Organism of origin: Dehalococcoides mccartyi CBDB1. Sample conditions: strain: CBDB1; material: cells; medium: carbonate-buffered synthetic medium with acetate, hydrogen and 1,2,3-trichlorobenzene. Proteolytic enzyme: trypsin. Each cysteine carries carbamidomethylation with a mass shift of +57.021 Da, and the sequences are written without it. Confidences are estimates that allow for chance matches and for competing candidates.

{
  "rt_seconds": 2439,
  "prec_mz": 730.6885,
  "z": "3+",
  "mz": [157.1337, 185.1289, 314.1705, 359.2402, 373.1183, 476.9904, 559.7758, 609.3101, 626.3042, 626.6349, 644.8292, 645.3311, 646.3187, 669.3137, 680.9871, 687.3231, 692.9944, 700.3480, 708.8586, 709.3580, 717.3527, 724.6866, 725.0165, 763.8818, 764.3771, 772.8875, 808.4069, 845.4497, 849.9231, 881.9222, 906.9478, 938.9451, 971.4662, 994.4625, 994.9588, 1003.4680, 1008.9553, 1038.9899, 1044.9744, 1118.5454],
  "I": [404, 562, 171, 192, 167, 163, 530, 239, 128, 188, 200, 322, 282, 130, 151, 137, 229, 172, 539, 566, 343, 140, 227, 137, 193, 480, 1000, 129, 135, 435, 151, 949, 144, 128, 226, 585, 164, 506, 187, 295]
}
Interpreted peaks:
| m/z | ion |
|---|---|
| 359.2402 | y(3) |
| 646.3187 | y(6) |
| 717.3527 | y(7) |
| 845.4497 | y(8) |
| 1118.5454 | y(11) |
| 559.7758 | y(11)^2+ |
| 609.3101 | y(12)^2+ |
| 644.8292 | y(13)^2+ |
| 708.8586 | y(14)^2+ |
| 808.4069 | y(16)^2+ |
| 881.9222 | y(17)^2+ |
| 938.9451 | y(18)^2+ |
| 626.3042 | y(18)^3+ |
| 1003.4680 | y(19)^2+ |
| 669.3137 | y(19)^3+ |
| 1038.9899 | y(20)^2+ |
| 692.9944 | y(20)^3+ |
| 185.1289 | b(2) |
| 314.1705 | b(3) |
| 700.3480 | y(14)-17^2+ |
| 764.3771 | y(15)-17^2+ |
| 849.9231 | y(17)-64^2+ |
| 906.9478 | y(18)-64^2+ |
| 971.4662 | y(19)-64^2+ |
| 994.4625 | y(19)-18^2+ |
| 994.9588 | y(19)-17^2+ |
| 157.1337 | a(2) |
| 709.3580 | prec-64^3+ |
| 724.6866 | prec-18^3+ |
| 725.0165 | prec-17^3+ |
| 626.6349 | y(18)^3+ isotope |
Proposed sequence: IAENM(ox)AQQAVSADKAGDDAIR
ID confidence: 99%
Molecular formula: C88H148N28O35S
Bonds covered: 13 of 20
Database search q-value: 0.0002